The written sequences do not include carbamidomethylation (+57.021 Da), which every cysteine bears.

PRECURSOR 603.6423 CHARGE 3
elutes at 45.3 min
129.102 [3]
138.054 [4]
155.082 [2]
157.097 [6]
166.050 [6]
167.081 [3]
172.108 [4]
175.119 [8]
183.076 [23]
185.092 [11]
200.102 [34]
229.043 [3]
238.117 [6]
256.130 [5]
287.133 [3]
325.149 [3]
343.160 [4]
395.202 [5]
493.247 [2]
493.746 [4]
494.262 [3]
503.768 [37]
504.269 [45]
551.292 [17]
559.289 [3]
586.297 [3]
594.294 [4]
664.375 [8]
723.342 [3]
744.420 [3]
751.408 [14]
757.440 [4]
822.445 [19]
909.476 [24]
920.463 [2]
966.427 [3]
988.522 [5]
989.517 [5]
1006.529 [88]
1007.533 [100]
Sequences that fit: {"KLISSSQVDQETGFNR": "90%"}
Elemental formula: C76H125N23O28; Theoretical neutral mass: 1807.9064 Da; Precursor mass error: -0.8 ppm; Explained intensity: 4%; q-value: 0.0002; Protein match: E3 ubiquitin-protein ligase Praja-2 (PJA2, O43164); Residues: 320-335; Precursor neutral mass: 1807.905 Da; Residues the ladder does not order: K1-Q7, D9-Q10, G13-N15
Peak annotations:
  175.119 y1
  594.294 y5
  744.420 b7
  966.427 y8
  723.342 y6
  493.247 y4
Likely also present: AQPSASLGVGYR [z=2] - b2 200.102, y3 395.202, y5 551.292, y6 664.375, y7 751.408, y8 822.445, y9 909.476, y10 1006.529

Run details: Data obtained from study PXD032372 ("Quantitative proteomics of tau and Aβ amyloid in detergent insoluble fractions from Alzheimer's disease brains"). In terms of species, the sample is from Homo sapiens. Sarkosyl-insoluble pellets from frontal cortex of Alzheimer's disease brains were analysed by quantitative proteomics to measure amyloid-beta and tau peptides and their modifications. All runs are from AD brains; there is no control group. The sample: material: frontal cortex; clinical group: Alzheimer's disease. Digestion: trypsin. Setup: Orbitrap Eclipse, HCD.